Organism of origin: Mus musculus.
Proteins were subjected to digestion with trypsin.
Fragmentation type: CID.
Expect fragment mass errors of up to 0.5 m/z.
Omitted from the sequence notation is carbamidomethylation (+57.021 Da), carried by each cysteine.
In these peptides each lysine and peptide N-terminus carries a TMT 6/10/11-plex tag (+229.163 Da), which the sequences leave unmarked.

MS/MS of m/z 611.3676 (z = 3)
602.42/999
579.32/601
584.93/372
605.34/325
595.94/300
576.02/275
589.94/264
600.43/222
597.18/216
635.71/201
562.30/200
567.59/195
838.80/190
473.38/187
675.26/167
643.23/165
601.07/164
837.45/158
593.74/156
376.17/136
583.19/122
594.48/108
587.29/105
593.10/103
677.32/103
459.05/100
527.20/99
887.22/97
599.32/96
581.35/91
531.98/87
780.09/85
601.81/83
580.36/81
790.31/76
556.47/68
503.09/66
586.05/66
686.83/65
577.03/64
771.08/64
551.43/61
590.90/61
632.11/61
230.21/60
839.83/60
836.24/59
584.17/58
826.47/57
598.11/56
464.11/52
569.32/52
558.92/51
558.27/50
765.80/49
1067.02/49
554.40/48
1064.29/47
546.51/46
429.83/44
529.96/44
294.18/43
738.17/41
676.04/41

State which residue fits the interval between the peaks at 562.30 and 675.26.
Measured gap 112.96 versus residue mass 113.08: a match to leucine or isoleucine (L/I).

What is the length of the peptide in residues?
Its length is 10 residues.

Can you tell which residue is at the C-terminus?
That is lysine (K).

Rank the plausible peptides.
KPSSSPDLWK
How sure: 0.99
Lower-ranked matches: none

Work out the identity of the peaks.
y1 (376.17) | y2 (562.30) | y3 (675.26) | y4 (790.31) | b1 (587.29) | b1++ (294.18) | b4++ (429.83) | b5++ (473.38) | b7++ (579.32) | b8++ (635.71) | precursor-H2O+++ (605.34)

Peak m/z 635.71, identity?
m/z 635.71: b8++, the first 8 residues (KPSSSPDL), charge 2+.

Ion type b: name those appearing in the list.
b1, b4, b5, b7 and b8.